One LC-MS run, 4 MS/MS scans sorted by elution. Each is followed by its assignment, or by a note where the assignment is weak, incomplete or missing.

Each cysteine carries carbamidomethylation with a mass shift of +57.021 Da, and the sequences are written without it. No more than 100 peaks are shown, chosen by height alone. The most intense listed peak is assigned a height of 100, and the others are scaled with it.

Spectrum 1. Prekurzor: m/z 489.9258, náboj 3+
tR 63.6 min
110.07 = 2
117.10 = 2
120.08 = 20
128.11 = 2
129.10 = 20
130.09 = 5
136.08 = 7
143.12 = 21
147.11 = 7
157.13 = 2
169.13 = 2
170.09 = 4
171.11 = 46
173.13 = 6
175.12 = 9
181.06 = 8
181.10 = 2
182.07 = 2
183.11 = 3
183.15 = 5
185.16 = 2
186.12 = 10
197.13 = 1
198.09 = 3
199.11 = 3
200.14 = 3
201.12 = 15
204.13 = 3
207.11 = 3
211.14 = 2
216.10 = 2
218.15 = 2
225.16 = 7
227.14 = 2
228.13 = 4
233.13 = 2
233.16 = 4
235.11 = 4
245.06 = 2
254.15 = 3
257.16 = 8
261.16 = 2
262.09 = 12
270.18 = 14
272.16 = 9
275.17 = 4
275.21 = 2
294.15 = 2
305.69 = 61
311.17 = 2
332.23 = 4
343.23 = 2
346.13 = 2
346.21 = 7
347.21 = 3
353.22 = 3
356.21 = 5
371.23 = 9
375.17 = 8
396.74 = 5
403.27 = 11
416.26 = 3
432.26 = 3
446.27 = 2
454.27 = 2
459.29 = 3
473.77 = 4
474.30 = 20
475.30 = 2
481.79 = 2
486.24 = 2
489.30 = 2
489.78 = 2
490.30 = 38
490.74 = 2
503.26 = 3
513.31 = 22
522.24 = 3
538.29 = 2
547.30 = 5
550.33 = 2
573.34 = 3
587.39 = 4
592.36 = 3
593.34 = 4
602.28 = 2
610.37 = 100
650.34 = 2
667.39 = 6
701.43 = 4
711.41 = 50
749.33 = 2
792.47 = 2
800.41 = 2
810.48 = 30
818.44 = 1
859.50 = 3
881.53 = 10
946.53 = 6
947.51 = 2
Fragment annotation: no assignments
Assignment: no peptide assigned

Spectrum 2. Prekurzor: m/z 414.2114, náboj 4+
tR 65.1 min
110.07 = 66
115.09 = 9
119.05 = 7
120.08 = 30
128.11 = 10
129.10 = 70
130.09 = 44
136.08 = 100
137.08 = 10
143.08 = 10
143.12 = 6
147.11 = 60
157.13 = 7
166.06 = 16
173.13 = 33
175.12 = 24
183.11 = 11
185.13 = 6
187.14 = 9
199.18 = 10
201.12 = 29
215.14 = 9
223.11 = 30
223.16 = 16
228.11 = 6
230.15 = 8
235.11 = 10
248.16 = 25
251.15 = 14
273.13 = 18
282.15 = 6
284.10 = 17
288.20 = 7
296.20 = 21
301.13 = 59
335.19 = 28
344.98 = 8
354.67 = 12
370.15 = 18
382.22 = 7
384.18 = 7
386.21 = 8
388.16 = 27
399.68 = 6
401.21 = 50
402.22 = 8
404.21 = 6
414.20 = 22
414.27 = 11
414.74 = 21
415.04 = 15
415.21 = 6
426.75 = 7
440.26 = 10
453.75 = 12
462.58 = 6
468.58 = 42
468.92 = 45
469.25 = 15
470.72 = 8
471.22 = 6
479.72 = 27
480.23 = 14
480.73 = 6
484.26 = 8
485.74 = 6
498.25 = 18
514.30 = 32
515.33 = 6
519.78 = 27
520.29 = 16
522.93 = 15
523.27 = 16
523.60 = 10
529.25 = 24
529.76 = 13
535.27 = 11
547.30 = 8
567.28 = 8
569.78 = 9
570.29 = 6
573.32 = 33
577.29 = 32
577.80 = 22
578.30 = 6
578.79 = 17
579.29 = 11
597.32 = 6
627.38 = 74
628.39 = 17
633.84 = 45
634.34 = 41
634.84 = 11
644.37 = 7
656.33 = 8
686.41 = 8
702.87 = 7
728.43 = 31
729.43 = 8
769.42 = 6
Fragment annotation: 110.07 imm(H); 129.10 y1-H2O; 130.09 y1-NH3; 136.08 imm(Y); 137.08 imm(Y) M+1; 147.11 y1; 223.11 a2; 223.16 HI-CO internal; 230.15 y2-H2O; 248.16 y2; 251.15 HI internal; 273.13 YH-CO internal; 301.13 YH internal; 335.19 y3; 370.15 b3-H2O; 388.16 b3; 426.75 y7++; 468.58 y12+++; 468.92 y12+++ M+1; 469.25 y12+++ M+2; 470.72 b8-H2O++; 471.22 b8-H2O++ M+1; 479.72 b8++; 480.23 b8++ M+1; 480.73 b8++ M+2; 484.26 y8++; 498.25 y4; 519.78 y9++; 520.29 y9++ M+1; 522.93 y13+++; 523.27 y13+++ M+1; 523.60 y13+++ M+2; 529.25 b9++; 529.76 b9++ M+1; 569.78 b10-H2O++; 570.29 b10-H2O++ M+1; 577.29 y10++; 577.80 y10++ M+1; 578.30 y10++ M+2; 578.79 b10++; 579.29 b10++ M+1; 597.32 y5; 633.84 y11++; 634.34 y11++ M+1; 634.84 y11++ M+2
Assignment: SYHIDADRVVYSTK
Conf.: 0.99
Chemical formula: C73H112N20O24
Precursor mass error: +0.4 ppm
Backbone bonds with an ion: 13 of 13

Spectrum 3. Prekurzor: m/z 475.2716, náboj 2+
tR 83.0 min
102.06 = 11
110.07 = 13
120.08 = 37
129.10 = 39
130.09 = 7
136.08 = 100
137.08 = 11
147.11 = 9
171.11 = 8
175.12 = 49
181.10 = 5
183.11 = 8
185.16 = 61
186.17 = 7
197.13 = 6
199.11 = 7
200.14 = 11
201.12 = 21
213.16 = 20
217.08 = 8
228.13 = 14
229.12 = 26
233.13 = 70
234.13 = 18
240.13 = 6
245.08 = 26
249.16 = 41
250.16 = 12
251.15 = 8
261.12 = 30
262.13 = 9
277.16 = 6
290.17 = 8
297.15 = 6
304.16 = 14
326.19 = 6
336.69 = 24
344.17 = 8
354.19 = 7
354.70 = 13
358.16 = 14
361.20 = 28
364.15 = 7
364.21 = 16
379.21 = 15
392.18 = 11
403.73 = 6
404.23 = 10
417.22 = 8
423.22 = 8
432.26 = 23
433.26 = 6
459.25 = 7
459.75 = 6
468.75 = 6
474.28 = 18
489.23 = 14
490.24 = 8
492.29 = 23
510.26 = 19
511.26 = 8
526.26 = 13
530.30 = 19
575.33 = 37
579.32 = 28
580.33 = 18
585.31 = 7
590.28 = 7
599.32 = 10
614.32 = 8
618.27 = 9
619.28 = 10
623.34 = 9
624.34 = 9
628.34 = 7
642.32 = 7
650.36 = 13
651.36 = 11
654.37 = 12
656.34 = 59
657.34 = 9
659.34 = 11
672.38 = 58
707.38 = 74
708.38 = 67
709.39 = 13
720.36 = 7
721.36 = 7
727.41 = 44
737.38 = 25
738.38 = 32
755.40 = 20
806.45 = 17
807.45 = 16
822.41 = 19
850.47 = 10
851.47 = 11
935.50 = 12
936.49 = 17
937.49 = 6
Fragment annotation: 102.06 imm(E); 120.08 imm(F); 129.10 y1-H2O; 130.09 y1-NH3; 147.11 y1; 185.16 a2; 186.17 a2 M+1; 213.16 b2; 417.22 y7-NH3++; 423.22 y3; 510.26 y4; 511.26 y4 M+1; 623.34 y5; 720.36 y6-NH3; 737.38 y6; 850.47 y7
Assignment: VLNISFEK
Conf.: 0.90
Chemical formula: C44H72N10O13
Precursor mass error: +0.6 ppm
Backbone bonds with an ion: 6 of 7

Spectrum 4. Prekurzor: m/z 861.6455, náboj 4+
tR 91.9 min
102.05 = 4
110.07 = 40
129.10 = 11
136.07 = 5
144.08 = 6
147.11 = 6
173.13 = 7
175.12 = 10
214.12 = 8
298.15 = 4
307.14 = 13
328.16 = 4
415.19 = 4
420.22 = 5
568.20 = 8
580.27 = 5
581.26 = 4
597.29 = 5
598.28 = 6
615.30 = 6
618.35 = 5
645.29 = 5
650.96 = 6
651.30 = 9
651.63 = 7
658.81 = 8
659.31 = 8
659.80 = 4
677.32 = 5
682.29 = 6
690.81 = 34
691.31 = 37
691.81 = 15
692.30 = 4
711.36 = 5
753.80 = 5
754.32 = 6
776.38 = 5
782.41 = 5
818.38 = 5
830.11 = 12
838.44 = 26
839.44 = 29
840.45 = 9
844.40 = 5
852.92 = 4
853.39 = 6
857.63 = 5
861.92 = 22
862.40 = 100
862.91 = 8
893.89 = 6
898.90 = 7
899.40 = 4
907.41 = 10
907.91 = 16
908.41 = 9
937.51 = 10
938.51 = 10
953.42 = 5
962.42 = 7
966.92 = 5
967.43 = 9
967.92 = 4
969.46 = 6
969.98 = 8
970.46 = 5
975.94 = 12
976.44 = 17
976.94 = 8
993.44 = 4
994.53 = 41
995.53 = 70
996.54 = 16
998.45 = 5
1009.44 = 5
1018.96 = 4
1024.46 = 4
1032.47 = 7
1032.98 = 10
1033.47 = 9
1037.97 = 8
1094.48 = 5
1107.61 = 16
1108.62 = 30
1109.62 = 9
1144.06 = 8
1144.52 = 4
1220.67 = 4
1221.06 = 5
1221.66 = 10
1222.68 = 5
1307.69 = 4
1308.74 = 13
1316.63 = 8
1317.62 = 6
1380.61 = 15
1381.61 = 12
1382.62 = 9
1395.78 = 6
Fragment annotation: 102.05 a1; 110.07 imm(H); 129.10 y1-H2O; 136.07 imm(Y); 147.11 y1; 307.14 y2; 420.22 y3; 650.96 b16+++; 651.30 b16+++ M+1; 651.63 b16+++ M+2; 677.32 y5; 682.29 y12-NH3++; 690.81 y12++; 691.31 y12++ M+1; 691.81 y12++ M+2; 753.80 b12++; 776.38 y6; 898.90 b15-NH3++; 899.40 b15-NH3++ M+1; 907.41 b15++; 907.91 b15++ M+1; 908.41 b15++ M+2; 966.92 b16-H2O++; 967.43 b16-NH3++; 969.46 y17++; 975.94 b16++; 976.44 b8-NH3; 993.44 b8; 1032.47 b17++; 1032.98 b17++ M+1; 1033.47 b17++ M+2; 1144.52 b20-NH3++; 1380.61 y12; 1381.61 y12 M+1; 1382.62 y12 M+2
Assignment: ESEKENYLSEHCPPLHIPGSM(+15.99)SEVQELCK
Conf.: 0.90
Chemical formula: C145H227N39O52S3
Precursor mass error: +1.4 ppm
Backbone bonds with an ion: 10 of 28

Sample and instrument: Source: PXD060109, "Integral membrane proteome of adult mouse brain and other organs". In terms of species, the sample is from Mus musculus. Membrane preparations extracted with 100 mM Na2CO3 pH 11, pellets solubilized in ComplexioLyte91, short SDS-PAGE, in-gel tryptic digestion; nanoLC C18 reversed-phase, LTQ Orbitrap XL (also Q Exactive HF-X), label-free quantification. Conditions of this sample: genotype: wild type; material: skeletal muscle; extract: integral membrane fraction (carbonate-extracted); time: adult. The protease here was trypsin.